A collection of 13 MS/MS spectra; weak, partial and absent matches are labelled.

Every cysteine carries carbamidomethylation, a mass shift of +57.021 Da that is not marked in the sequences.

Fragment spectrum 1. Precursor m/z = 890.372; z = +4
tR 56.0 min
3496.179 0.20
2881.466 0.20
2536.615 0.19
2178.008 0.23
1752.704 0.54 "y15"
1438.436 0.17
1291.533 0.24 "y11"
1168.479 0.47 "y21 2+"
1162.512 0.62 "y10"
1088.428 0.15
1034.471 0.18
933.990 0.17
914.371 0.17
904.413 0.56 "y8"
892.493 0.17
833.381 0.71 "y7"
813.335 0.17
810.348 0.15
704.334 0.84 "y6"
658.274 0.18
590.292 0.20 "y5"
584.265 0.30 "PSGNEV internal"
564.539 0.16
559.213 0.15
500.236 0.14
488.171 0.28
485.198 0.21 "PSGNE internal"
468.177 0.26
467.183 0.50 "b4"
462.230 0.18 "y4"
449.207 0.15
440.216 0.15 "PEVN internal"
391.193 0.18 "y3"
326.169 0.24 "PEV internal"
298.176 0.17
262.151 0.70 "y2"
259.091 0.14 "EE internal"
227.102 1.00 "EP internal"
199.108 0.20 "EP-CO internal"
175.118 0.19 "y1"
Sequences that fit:
* [Gln->pyro-Glu]-QEPEVNGGSGDAVPSGNEVSENMEEEAENQAESR (0.90)

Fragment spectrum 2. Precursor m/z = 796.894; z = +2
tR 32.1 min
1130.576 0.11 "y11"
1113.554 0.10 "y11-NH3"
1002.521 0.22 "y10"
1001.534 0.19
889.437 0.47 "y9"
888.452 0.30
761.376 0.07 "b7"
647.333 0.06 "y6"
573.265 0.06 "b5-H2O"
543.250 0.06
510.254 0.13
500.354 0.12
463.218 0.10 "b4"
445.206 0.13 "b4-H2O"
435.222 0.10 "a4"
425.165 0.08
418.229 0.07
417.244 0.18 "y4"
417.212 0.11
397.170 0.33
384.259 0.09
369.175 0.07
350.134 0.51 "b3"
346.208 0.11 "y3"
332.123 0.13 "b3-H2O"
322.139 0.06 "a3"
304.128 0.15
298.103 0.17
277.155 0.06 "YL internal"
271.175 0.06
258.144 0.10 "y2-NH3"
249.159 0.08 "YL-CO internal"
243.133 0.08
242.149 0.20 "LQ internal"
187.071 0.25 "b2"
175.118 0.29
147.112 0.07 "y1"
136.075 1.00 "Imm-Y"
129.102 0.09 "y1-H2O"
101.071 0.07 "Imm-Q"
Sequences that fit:
* EGYLQIGANTQ[Deamidated]AAQK (0.90)
* EGYLQIGAN[Deamidated]TQAAQK (0.05)

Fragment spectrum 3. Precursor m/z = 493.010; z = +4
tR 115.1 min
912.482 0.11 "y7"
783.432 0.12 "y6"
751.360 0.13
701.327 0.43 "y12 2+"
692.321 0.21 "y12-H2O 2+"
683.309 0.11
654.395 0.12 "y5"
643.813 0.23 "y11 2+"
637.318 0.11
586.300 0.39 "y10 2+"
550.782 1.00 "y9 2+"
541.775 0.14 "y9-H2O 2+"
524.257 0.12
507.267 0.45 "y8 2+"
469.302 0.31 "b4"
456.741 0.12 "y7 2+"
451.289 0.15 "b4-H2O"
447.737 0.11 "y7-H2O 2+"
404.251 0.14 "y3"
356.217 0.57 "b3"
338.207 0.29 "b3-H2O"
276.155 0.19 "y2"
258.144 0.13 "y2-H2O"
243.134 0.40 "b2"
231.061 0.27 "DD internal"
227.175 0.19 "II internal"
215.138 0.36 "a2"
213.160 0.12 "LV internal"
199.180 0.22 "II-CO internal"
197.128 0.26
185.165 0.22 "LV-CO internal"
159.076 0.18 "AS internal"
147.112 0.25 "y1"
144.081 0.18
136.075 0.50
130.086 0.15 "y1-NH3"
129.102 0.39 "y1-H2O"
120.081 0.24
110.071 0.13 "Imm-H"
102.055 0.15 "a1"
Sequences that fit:
* EIILVDDASTEEHLKEK (0.99)

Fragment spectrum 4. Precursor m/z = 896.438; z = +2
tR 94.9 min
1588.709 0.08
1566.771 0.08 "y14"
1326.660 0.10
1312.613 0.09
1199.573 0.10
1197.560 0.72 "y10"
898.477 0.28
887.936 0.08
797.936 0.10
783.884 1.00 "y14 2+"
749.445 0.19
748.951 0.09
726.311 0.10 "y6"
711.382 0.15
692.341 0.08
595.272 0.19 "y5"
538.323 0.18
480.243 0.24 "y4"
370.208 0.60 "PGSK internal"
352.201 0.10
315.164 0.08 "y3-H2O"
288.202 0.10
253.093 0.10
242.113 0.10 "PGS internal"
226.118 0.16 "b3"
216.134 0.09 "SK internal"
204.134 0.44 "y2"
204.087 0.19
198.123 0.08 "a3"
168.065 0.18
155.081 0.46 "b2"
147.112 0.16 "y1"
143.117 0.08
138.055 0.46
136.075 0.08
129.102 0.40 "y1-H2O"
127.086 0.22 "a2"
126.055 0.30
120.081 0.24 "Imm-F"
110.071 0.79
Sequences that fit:
* GPAPGSKPVQFMDFEGK (0.99)

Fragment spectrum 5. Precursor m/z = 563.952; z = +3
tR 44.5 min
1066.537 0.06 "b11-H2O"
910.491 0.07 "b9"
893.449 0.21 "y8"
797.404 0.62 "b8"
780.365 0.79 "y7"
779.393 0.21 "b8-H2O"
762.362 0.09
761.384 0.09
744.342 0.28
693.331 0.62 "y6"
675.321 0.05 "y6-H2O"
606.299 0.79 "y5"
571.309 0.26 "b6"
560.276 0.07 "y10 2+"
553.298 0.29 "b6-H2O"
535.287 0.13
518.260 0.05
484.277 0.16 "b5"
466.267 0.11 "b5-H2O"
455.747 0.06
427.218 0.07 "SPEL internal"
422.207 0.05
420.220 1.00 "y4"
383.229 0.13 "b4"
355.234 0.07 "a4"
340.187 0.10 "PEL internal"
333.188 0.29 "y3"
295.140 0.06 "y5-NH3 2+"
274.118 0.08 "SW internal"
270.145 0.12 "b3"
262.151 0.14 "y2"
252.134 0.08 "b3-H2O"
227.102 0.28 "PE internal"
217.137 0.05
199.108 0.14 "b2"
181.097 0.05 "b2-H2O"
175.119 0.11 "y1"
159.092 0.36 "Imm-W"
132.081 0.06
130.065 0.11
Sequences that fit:
* PTALTSPELSSWSASR (0.99)

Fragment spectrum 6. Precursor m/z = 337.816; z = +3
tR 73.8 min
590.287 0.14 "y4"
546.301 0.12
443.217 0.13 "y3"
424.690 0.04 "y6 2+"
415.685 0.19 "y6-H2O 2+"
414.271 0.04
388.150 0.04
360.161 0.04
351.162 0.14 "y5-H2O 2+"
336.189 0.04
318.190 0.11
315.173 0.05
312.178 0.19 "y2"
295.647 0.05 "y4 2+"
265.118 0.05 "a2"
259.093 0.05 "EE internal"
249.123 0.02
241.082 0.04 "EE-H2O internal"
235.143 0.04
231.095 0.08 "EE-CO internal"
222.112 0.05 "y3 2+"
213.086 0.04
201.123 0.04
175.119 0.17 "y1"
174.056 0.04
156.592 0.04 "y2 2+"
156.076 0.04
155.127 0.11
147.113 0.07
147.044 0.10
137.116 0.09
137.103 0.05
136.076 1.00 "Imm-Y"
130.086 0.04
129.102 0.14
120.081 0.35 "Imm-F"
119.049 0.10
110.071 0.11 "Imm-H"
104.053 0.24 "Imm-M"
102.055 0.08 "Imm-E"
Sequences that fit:
* YEEFMHR (0.99)

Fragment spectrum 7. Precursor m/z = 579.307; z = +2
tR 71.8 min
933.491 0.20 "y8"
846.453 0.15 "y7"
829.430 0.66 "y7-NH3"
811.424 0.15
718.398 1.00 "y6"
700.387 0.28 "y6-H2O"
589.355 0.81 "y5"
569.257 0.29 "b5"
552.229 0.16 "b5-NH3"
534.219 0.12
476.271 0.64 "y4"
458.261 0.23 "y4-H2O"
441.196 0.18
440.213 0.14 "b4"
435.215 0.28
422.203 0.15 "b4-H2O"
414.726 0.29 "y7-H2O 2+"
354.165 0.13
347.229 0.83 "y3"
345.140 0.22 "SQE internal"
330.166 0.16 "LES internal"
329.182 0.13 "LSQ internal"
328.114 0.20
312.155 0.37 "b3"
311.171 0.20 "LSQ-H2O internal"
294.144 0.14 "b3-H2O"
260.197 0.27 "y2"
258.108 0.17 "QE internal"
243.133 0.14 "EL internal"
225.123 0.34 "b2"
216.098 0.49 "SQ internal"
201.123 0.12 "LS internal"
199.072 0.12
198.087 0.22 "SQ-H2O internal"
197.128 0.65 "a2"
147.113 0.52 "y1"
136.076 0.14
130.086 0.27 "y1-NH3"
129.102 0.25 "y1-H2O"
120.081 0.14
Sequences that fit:
* [Gln->pyro-Glu]-QLSQELESLK (0.99)

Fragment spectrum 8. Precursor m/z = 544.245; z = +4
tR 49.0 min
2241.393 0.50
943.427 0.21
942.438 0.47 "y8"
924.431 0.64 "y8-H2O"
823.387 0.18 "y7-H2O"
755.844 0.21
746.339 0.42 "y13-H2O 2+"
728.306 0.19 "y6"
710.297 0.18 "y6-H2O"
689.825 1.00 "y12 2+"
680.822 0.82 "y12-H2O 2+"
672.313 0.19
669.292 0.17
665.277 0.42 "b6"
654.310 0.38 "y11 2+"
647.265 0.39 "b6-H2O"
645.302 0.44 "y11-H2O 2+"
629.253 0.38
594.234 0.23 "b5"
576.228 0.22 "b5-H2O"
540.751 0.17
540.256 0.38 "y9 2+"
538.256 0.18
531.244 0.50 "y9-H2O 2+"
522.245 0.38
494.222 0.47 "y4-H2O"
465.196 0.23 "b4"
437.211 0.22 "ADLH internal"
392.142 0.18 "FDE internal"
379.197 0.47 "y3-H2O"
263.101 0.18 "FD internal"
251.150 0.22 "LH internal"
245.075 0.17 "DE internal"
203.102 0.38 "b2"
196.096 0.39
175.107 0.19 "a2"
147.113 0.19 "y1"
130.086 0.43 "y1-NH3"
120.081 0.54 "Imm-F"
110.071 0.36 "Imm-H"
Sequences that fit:
* TTFDEAMADLHTLSEDSYK (0.99)

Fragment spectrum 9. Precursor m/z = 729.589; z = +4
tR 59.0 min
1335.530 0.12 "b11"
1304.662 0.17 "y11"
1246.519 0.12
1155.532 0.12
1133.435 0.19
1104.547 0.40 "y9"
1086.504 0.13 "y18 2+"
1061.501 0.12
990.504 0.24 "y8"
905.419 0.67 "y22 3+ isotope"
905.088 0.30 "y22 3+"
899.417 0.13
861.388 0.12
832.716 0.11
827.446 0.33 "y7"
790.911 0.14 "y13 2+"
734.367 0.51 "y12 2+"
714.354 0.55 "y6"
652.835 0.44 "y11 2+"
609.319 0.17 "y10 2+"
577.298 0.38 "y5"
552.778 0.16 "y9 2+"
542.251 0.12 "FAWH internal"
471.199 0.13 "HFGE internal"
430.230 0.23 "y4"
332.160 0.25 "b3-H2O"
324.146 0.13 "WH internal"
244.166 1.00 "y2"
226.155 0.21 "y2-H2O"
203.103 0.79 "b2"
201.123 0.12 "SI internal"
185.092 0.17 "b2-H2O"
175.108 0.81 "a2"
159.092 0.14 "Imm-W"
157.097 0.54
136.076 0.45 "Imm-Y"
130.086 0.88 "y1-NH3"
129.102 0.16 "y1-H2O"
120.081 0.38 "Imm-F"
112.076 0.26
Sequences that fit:
* TTFAWHTEDMDLYSINYLHFGEPK (0.99)

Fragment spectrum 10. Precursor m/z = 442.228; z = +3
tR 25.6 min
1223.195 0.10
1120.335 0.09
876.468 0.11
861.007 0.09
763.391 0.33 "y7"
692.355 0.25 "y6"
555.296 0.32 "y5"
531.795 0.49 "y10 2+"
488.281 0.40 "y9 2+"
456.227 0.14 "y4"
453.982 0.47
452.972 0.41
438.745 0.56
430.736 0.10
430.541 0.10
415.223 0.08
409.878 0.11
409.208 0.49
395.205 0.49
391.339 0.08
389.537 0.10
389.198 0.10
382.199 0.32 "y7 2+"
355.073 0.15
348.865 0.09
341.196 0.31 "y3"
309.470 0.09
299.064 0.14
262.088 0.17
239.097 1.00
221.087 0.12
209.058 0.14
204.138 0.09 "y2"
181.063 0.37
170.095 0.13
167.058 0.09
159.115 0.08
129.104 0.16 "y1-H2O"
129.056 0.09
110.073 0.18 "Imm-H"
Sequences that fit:
* N[Deamidated]FSIVAHVDHGK (0.75)
* NFSIVAHVDHGK via the M+1 peak (0.20)

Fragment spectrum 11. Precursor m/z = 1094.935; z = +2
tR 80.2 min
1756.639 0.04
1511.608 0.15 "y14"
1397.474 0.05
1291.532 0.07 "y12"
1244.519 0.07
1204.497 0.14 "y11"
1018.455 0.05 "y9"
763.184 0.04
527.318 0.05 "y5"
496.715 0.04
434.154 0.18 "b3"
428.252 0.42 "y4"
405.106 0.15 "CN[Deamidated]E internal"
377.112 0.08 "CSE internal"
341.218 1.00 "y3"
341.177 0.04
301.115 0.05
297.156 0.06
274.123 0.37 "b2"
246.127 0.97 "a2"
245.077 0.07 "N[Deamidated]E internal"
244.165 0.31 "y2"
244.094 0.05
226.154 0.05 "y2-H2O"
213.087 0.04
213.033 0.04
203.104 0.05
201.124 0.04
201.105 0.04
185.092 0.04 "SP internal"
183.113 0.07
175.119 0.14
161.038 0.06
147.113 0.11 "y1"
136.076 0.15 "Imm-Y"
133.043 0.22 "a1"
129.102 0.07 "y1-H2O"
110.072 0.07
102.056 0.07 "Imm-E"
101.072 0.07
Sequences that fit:
* CICN[Deamidated]EGYSGEDCSEVSPPK (0.80)
* CICNEGYSGEDCSEVSPPK via the M+1 peak (0.15)

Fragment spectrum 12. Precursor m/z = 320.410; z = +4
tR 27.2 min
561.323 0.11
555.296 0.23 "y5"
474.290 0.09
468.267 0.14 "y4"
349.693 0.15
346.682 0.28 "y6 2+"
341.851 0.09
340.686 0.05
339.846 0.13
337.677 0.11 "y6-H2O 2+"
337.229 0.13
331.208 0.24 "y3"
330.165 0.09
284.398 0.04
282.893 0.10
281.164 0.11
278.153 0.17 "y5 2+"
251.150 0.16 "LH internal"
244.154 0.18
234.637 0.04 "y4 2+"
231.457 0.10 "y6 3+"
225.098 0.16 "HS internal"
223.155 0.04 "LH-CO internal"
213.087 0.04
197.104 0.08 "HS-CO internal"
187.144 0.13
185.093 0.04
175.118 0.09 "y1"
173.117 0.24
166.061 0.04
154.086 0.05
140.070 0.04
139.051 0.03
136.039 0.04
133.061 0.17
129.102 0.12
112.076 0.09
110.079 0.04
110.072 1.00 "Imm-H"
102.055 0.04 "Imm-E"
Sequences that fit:
* DQETLHSHGVR (0.99)

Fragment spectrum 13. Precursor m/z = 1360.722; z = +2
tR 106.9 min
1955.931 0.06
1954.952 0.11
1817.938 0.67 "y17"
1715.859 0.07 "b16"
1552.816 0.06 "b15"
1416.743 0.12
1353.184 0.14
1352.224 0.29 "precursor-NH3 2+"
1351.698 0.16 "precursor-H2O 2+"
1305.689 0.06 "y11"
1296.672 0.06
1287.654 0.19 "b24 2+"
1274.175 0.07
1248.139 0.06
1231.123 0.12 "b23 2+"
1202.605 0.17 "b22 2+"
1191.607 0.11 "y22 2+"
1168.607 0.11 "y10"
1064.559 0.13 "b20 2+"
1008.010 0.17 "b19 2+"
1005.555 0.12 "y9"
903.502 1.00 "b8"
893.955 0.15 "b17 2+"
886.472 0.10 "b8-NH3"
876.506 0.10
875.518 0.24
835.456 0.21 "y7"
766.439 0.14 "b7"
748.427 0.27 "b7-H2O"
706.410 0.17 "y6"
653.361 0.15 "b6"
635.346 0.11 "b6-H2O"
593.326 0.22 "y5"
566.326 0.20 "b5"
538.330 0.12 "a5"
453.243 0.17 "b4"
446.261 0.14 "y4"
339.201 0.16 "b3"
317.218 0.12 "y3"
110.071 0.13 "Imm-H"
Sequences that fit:
* PLQNLSLHPGSSALHYAVELFEGLK (0.99)

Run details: The sample was taken from Homo sapiens. Enzymatic digestion was performed using trypsin. The data were collected using HCD fragmentation.